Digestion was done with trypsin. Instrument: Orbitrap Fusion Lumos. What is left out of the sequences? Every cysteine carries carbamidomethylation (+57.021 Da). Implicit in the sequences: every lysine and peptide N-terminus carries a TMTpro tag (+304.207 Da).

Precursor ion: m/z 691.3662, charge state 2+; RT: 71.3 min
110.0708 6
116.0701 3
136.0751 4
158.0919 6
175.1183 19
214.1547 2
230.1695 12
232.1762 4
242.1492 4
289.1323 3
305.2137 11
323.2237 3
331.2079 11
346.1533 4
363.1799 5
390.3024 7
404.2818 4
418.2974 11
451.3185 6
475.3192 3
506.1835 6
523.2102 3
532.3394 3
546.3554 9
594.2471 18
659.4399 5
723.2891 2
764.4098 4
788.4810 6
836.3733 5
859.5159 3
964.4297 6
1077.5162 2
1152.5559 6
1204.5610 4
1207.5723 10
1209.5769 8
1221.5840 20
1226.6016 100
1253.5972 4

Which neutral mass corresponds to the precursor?
1380.718 Da [(m/z − 1.00728) × 2].

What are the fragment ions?
175.1183 [y1 +R]; 363.1799 [y3 +GM]; 523.2102 [y4 +C]; 594.2471 [y5 +A]; 723.2891 [y6 +E]; 836.3733 [y7 +L]; 964.4297 [y8 +Q]; 418.2974 [b1 +L]; 546.3554 [b2 +Q]; 659.4399 [b3 +L]; 788.4810 [b4 +E]; 859.5159 [b5 +A]; 158.0919 [y1-NH3]; 289.1323 [y2-NH3]; 346.1533 [y3-NH3]; 506.1835 [y4-NH3]; 390.3024 [a1]; 305.2137 [intact tag]

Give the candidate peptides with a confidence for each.
LQLEACGMR
Confidence: 99%
Other possibilities: n/a

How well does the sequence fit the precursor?
Referenced to the computed m/z of 691.3662, the error is 0.0 ppm.

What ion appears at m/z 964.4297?
m/z 964.4297 is labelled y8, which refers to the last 8 residues (QLEACGMR), charge 1+.